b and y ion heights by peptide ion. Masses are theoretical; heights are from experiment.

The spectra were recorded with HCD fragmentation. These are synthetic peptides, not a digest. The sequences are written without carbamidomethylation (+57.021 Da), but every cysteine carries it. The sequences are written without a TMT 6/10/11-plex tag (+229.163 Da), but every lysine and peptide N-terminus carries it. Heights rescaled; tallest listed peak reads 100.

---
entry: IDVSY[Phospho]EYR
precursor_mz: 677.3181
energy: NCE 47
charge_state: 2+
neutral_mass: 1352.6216
mz_array: [175.1190, 338.1823, 343.2543, 458.2812, 467.2249, 557.3496, 644.3817, 710.2545, 797.2866, 887.4113, 896.3550, 1011.3819, 1016.4539]
intensity_array: [86, 67, 23, 100, 5, 28, 30, 4, 5, 3, 14, 2, 1]
ion: ["y1+", "y2+", "b1+", "b2+", "y3+", "b3+", "b4+", "y4+", "y5+", "b5+", "y6+", "y7+", "b6+"]

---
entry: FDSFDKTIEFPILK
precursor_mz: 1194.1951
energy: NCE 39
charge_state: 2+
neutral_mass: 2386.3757
mz_array: [376.2757, 377.2386, 489.3598, 492.2656, 579.2976, 602.4438, 650.3529, 699.4966, 706.8950, 726.3660, 771.4162, 774.0023, 841.3929, 844.9504, 846.5651, 893.4768, 948.5660, 950.0189, 975.6076, 1006.0795, 1006.5609, 1088.6917, 1189.7394, 1198.6509, 1299.6985, 1541.8252, 1688.8936]
intensity_array: [100, 10, 57, 46, 10, 5, 14, 88, 14, 6, 40, 43, 52, 29, 38, 14, 25, 14, 13, 4, 7, 6, 7, 11, 10, 12, 5]
ion: ["y1+", "b1+", "y2+", "b2+", "b3+", "y3+", "b7++", "y4+", "b8++", "b4+", "b9++", "y9++", "b5+", "b10++", "y5+", "b11++", "y12++", "b12++", "y6+", "y13++", "b13++", "y7+", "y8+", "b6+", "b7+", "b9+", "b10+"]

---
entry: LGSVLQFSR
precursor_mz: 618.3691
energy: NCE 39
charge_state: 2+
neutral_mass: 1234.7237
mz_array: [175.1190, 262.1510, 343.2543, 400.2757, 409.2194, 487.3078, 537.2780, 586.3762, 650.3621, 699.4603, 749.4304, 827.5188, 836.4625, 893.4839, 974.5872]
intensity_array: [85, 15, 45, 15, 13, 41, 9, 100, 12, 60, 7, 47, 7, 46, 8]
ion: ["y1+", "y2+", "b1+", "b2+", "y3+", "b3+", "y4+", "b4+", "y5+", "b5+", "y6+", "b6+", "y7+", "y8+", "b7+"]